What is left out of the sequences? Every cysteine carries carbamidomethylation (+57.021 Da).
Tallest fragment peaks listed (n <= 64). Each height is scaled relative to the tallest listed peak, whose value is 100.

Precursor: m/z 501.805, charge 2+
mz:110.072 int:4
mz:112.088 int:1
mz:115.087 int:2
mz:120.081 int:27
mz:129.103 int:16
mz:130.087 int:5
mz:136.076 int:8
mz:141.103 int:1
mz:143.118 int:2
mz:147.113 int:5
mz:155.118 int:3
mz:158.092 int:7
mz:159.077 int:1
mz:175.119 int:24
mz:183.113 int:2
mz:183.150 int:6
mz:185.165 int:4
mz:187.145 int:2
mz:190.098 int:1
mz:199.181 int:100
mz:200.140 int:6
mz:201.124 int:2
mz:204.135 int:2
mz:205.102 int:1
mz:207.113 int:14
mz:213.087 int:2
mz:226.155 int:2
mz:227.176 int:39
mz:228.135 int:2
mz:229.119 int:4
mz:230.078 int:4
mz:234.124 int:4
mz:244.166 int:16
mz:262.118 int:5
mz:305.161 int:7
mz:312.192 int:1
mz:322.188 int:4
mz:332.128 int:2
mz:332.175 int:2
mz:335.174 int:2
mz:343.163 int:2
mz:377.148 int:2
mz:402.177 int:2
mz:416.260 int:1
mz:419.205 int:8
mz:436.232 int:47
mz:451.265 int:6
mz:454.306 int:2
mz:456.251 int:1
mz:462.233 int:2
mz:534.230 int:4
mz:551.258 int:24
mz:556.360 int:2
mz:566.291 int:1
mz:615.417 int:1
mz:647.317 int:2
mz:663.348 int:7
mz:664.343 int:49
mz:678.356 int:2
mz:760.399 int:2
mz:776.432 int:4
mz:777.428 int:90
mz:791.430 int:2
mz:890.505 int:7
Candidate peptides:
* LILPDLYR, probability 98%
Modifications: none
Calculated monoisotopic mass: 1001.5910 Da
Explained intensity: 33%
Protein: Serine protease (FUT82_03825, A0A0B7GV00)
Neutral mass: 1001.595 Da
Residues whose order the peaks leave open: L6-Y7
Peak labels:
mz,ion
175.12,y1
451.27,y3
566.29,y4
663.35,y5
332.18,y5^2+
776.43,y6
227.18,b2
158.09,y1-NH3
199.18,a2
112.09,imm. R-NH3
136.08,imm. Y
Apparently also in the isolation window: LIILDNFR (2+, m/z 502.30): y2 322.19, y3 436.23, y4 551.26, y5 664.34, y6 777.43

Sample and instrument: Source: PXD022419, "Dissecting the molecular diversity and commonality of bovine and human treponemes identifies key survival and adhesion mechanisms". Sample details: material: cell pellet. Proteolytic enzyme: trypsin. Data acquired on Q Exactive.